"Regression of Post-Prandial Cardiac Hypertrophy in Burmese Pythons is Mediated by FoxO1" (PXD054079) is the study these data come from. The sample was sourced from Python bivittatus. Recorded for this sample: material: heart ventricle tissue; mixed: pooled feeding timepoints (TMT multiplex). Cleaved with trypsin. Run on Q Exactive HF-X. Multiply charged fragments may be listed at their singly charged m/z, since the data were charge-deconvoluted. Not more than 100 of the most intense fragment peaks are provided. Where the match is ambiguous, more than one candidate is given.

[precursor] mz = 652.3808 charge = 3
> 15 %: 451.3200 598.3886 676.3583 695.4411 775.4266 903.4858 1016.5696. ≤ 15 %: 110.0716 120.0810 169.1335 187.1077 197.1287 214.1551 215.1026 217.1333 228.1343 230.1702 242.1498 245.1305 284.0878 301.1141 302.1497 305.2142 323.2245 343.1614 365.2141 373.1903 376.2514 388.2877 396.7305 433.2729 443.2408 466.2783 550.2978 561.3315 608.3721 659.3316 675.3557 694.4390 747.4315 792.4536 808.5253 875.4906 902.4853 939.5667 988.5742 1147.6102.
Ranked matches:
1. [TMTpro]-AGQDVQIMIPFK[TMTpro], 99%
Mods: a TMTpro tag on the N-terminus and a TMTpro tag on K12
Chemical formula: C77[13C]14H149N17[15N]4O23S
Calculated mass: 1954.1207 Da
Mass error: -0.1 ppm
Backbone bonds with an ion: 11 of 11
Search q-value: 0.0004
Observed mass: 1954.121 Da
Identified fragments: 120.0810 imm(F) | 187.1077 int(DV-CO) | 214.1551 int(QI-CO) | 215.1026 int(DV) | 228.1343 int(VQ) | 242.1498 int(QI) | 245.1305 int(IM) | 301.1141 int(GQD) | 305.2142 whole tag | 343.1614 int(QDV) | 373.1903 int(QIM) | 376.2514 b1 | 433.2729 b2 | 451.3200 y1 | 561.3315 b3 | 598.3886 y2 | 659.3316 b4-NH3 | 676.3583 b4 | 695.4411 y3 | 747.4315 a5 | 775.4266 b5 | 808.5253 y4 | 875.4906 a6 | 903.4858 b6 | 939.5667 y5 | 988.5742 a7 | 1016.5696 b7 | 1147.6102 b8